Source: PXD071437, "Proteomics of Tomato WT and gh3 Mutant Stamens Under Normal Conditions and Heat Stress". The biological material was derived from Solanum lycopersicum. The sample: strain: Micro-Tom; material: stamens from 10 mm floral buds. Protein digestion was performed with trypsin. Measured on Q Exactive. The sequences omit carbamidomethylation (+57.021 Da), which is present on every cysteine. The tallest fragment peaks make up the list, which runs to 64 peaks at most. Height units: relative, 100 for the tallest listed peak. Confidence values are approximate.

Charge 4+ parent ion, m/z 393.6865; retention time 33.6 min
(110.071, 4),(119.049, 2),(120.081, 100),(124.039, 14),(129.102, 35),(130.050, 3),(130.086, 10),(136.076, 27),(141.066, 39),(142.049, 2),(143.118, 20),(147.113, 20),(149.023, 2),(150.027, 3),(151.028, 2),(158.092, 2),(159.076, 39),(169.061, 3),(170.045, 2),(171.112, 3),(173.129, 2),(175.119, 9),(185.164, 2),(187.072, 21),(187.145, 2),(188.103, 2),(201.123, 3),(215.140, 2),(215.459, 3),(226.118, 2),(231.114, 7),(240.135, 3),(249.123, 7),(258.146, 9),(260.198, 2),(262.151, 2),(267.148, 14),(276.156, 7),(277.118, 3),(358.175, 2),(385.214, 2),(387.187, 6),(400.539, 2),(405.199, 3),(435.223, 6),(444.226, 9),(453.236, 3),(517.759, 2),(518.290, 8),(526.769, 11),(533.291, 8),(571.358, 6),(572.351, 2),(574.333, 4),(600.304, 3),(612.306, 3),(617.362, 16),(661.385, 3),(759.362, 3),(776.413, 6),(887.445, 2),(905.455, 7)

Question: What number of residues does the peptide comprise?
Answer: 13 residues.

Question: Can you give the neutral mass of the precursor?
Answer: 1570.717 Da, obtained as 4 × (m/z − 1.00728).

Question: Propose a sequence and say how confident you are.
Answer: GEGEFFEDKKEEK 0.99

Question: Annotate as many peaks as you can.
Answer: 147.113 [y1]; 276.156 [y2]; 405.199 [y3]; 533.291 [y4]; 267.148 [y4^2]; 661.385 [y5]; 776.413 [y6]; 905.455 [y7]; 453.236 [y7^2]; 526.769 [y8^2]; 600.304 [y9^2]; 400.539 [y9^3]; 187.072 [b2]; 129.102 [y1-18]; 130.086 [y1-17]; 258.146 [y2-18]; 387.187 [y3-18]; 887.445 [y7-18]; 444.226 [y7-18^2]; 517.759 [y8-18^2]; 169.061 [b2-18]; 159.076 [a2]; 249.123 [int(EF-28)]; 277.118 [int(EF)]; 120.081 [Imm-F]